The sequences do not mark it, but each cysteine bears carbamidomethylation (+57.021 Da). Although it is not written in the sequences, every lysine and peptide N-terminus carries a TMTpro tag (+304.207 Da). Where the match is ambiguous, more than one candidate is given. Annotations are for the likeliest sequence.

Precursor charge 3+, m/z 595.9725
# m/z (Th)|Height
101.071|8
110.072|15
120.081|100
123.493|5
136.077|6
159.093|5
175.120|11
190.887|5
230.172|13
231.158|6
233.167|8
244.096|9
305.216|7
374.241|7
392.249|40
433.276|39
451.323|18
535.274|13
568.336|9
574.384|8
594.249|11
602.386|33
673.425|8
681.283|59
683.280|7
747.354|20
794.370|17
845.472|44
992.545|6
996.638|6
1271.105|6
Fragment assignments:
ion	m/z
y1 +R	175.120
y4 +MQC	594.249
y5 +S	681.283
y6 +I	794.370
b1 +S	392.249
b3 +PL	602.386
b4 +A	673.425
b6 +GD	845.472
b7 +F	992.545
int(AGD)	244.096
immonium Q	101.071
immonium F	120.081
cleaved tag	305.216
Potential peptides:
1) SPLAGDFISMQCR - 0.99
Modifications: only the fixed ones
Formula: C70[13C]7H125N19[15N]2O23S2
Monoisotopic mass: 1784.8874 Da
Cleavages seen: 8 of 12
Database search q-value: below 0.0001
From protein: Actin-like protein 6B (Actl6b, Q99MR0)
Species: Mus musculus
Precursor neutral mass: 1784.896 Da

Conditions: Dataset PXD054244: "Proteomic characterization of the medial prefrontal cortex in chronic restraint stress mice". Species: Mus musculus. The peptides result from digestion with trypsin. Instrument: Orbitrap Fusion Lumos.